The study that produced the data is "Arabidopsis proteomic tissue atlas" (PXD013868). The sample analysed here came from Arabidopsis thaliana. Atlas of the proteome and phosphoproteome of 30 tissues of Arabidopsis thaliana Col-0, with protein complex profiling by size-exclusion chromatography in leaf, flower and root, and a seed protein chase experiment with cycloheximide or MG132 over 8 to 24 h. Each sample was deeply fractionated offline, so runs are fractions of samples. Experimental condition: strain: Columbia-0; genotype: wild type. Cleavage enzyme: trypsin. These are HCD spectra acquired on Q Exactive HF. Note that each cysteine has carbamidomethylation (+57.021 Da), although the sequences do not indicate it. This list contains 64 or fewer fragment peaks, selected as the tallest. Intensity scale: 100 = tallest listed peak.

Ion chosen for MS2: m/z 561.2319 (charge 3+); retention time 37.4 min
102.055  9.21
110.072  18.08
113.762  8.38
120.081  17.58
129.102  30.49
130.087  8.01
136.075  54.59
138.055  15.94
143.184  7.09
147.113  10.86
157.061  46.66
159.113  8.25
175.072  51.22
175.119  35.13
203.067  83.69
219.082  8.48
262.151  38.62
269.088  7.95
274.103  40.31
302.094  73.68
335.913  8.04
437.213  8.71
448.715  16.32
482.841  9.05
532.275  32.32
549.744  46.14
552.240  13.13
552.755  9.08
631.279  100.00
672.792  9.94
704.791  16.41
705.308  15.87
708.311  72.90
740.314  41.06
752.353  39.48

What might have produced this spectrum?
SDAM[Oxidation]YSDRDFSESR [confident]

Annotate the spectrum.
- imm(E), 102.055
- imm(F), 120.081
- imm(Y), 136.075
- a2, 175.072
- y1, 175.119
- b2, 203.067
- internal AM[Oxidation], 219.082
- y2, 262.151
- b3, 274.103
- y7^2, 448.715
- y9^2, 549.744
- y10^2, 631.279
- y11-CH4SO^2, 672.792
- y11^2, 704.791
- y6, 740.314